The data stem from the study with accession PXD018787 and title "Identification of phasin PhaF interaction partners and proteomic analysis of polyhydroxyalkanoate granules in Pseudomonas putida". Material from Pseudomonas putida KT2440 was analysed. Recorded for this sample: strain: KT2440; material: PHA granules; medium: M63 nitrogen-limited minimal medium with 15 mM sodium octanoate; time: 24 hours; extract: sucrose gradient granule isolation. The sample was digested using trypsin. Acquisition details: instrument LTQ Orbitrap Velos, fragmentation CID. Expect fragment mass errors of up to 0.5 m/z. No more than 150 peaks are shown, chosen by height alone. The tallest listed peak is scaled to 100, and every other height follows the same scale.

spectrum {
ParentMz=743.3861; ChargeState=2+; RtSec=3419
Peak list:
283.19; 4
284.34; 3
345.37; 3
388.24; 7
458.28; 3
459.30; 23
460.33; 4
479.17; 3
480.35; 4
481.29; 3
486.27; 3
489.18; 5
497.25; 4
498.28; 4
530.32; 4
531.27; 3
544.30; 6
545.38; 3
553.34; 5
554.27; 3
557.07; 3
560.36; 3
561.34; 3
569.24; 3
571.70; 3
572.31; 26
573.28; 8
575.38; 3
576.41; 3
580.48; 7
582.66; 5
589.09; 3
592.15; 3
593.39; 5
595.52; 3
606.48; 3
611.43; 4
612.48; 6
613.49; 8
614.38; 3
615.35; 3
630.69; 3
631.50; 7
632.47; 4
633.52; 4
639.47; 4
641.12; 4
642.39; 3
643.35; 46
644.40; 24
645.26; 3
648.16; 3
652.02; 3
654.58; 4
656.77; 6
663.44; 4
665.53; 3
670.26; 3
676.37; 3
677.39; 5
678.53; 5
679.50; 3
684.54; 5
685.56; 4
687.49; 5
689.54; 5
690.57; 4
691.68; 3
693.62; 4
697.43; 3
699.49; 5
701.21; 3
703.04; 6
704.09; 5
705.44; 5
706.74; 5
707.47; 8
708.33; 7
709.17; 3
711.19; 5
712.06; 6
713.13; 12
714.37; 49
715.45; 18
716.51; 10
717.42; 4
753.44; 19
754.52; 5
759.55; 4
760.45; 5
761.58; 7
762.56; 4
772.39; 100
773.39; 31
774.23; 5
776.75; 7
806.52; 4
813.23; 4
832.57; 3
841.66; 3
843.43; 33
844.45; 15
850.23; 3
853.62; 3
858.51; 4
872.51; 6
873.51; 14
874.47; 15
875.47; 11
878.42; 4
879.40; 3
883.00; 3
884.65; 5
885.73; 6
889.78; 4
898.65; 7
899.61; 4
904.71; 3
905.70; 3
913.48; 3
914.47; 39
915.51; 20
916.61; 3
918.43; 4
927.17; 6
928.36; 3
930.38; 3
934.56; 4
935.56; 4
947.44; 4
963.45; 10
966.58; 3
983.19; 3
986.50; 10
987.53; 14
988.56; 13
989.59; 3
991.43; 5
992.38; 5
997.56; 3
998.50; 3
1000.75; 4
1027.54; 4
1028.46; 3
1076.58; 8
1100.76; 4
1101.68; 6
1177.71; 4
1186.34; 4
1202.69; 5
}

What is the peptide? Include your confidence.
#1 [Gln->pyro-Glu]-QLYAIAAPDASVQR [confident]

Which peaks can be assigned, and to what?
388.24 → b3
459.30 → b4
460.33 → b4 iso1
544.30 → a5
560.36 → y5
572.31 → b5
573.28 → b5 iso1
643.35 → b6
644.40 → b6 iso1
714.37 → b7
715.45 → b7 iso1
772.39 → y7
773.39 → y7 iso1
843.43 → y8
844.45 → y8 iso1
914.47 → y9
915.51 → y9 iso1
997.56 → b10
1027.54 → y10
1028.46 → y10 iso1

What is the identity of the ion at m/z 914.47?
Peak at m/z 914.47, assigned y9: the last 9 residues (AAPDASVQR), charge 1+.